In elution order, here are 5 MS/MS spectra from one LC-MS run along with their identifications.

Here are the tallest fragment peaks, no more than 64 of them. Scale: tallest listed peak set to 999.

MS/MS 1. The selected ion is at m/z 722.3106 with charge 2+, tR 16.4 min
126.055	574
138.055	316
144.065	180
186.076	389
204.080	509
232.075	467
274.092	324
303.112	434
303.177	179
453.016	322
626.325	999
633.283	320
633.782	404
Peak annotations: 303.177 is y2 +QR | 626.325 is y5 +PPE | 232.075 is b2 +C(+57.02)A | 303.112 is b3 +A | 633.283 is y11-H2O^2 | 633.782 is y11-NH3^2 | 204.080 is a2
Hits:
* C(+57.02)AAEQEEPPEQR: 0.90
Bond coverage: 4 of 11

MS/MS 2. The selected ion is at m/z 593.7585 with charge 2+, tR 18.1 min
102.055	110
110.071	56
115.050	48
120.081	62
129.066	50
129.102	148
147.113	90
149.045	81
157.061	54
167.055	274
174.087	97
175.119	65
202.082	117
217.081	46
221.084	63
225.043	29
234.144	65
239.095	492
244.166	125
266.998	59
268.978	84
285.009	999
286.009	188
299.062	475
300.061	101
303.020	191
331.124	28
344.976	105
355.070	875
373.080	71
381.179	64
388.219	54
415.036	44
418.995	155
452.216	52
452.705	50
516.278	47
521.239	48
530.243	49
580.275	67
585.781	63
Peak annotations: 147.113 is y1 +K | 234.144 is y2 +S | 381.179 is y3 +M(+15.99) | 452.216 is y4 +A | 580.275 is y6 +GA | 202.082 is b2 +NS | 331.124 is b3 +E | 129.102 is y1-H2O | 388.219 is y4-CH4SO | 516.278 is y6-CH4SO | 174.087 is a2 | 102.055 is E immonium | 120.081 is F immonium
Hits:
* NSEEFGAAM(+15.99)SK: 0.90
Bond coverage: 7 of 10

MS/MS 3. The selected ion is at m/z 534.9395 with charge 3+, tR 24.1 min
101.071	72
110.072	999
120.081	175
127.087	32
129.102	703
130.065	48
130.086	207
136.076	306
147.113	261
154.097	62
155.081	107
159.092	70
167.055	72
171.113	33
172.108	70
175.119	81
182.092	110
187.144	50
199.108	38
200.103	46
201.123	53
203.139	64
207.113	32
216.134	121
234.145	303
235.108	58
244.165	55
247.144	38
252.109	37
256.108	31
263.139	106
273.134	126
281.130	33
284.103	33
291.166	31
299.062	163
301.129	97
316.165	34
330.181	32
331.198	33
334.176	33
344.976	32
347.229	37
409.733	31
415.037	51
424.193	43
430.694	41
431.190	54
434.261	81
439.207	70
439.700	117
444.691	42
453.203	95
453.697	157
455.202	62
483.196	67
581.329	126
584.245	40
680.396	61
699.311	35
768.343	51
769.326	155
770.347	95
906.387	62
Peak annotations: 147.113 is y1 +K | 234.145 is y2 +S | 347.229 is y3 +L | 434.261 is y4 +S | 581.329 is y5 +F | 291.166 is y5^2 | 680.396 is y6 +V | 200.103 is b2 +QA | 129.102 is y1-H2O | 130.086 is y1-NH3 | 216.134 is y2-H2O | 182.092 is b2-H2O | 483.196 is b4-NH3 | 584.245 is b5-NH3 | 768.343 is b7-H2O | 769.326 is b7-NH3 | 906.387 is b8-NH3 | 453.203 is b8-H2O^2 | 453.697 is b8-NH3^2 | 101.071 is a1 | 172.108 is a2 | 201.123 is int(SL) | 207.113 is int(AY-CO) | 235.108 is int(AY) | 247.144 is int(VF) | 252.109 is int(NH) | 273.134 is int(YH-CO) | 301.129 is int(YH) | 316.165 is int(VFS-H2O) | 334.176 is int(VFS) | 424.193 is int(HTAN) | 110.072 is H immonium | 120.081 is F immonium | 136.076 is Y immonium
Hits:
* QAYHTANHVFSLSK: 0.99
Bond coverage: 7 of 13

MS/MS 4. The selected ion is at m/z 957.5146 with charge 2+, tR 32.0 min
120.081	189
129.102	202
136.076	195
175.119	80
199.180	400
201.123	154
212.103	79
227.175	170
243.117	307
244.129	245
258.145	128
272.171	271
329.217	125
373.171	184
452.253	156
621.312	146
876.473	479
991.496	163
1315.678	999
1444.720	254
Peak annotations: 175.119 is y1 +R | 272.171 is y2 +P | 621.312 is y4 +YW | 876.473 is y7 +AAL | 991.496 is y8 +D | 1315.678 is y11 +PNL | 1444.720 is y12 +E | 227.175 is b2 +IL | 199.180 is a2 | 201.123 is int(LS) | 212.103 is int(PN) | 244.129 is int(SGV) | 258.145 is int(LSG) | 373.171 is int(SGVE) | 136.076 is Y immonium
Hits:
* ILSGVEPNLDAALYWPR: 0.99
Bond coverage: 8 of 16

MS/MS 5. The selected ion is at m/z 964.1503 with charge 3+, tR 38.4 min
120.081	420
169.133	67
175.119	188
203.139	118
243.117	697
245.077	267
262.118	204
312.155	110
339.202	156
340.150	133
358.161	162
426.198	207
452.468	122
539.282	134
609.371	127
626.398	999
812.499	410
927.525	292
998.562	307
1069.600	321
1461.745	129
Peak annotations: 175.119 is y1 +R | 626.398 is y5 | 812.499 is y7 +SV | 927.525 is y8 +D | 998.562 is y9 +A | 1069.600 is y10 +A | 1461.745 is y13 +FNM | 245.077 is b2 +ED | 358.161 is b3 +L | 609.371 is y5-NH3 | 340.150 is b3-H2O | 262.118 is int(FN) | 312.155 is int(DPV) | 339.202 is int(PLQ) | 426.198 is int(PVDN) | 539.282 is int(PVDNI) | 120.081 is F immonium
Hits:
* EDLATFDPVDNIVFNMAADSVPLQLR: 0.90
Bond coverage: 9 of 25

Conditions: The sample comes from Equus caballus. Experimental condition: material: synovial fluid; extract: ProteoMiner depleted. The peptides result from digestion with trypsin. The instrument was Q Exactive.